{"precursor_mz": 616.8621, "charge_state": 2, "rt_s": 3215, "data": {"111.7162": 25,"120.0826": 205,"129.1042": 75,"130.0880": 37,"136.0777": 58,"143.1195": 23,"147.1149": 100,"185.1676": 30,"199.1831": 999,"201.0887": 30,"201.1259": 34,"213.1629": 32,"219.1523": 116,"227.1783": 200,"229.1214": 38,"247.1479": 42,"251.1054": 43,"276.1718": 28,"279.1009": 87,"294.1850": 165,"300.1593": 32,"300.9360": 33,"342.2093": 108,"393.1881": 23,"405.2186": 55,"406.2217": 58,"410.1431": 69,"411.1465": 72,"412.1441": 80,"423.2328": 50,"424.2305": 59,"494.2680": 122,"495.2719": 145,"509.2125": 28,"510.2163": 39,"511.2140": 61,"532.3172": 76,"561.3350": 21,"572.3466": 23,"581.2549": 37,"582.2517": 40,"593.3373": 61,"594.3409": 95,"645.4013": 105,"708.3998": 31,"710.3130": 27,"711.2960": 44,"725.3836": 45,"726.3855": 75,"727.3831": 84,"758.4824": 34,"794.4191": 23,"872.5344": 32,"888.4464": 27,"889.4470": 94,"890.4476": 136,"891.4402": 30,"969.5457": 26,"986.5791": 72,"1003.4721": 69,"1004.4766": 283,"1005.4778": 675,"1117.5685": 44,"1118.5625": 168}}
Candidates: {"VFNNLISNALK": "90%"}
Molecular formula: C56H93N15O16; Precursor error: +13.9 ppm; Intensity explained: 16%; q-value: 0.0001; Precursor neutral mass: 1231.710 Da; Order not shown by the fragments: V1-F2, S7-L10
Identified fragments: 120.0826: immonium F; 129.1042: y1-H2O+; 130.0880: y1-NH3+; 147.1149: y1+; 219.1523: a2+; 247.1479: b2+; 532.3172: y5+; 645.4013: y6+; 758.4824: y7+; 872.5344: y8+; 969.5457: y9-NH3+; 986.5791: y9+

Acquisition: Experimental condition: material: bacterial cells; medium: meat simulation medium; time: exponential growth phase. The proteins had been digested by trypsin. The fragmentation method was HCD, and the measurements were made on Q Exactive HF-X.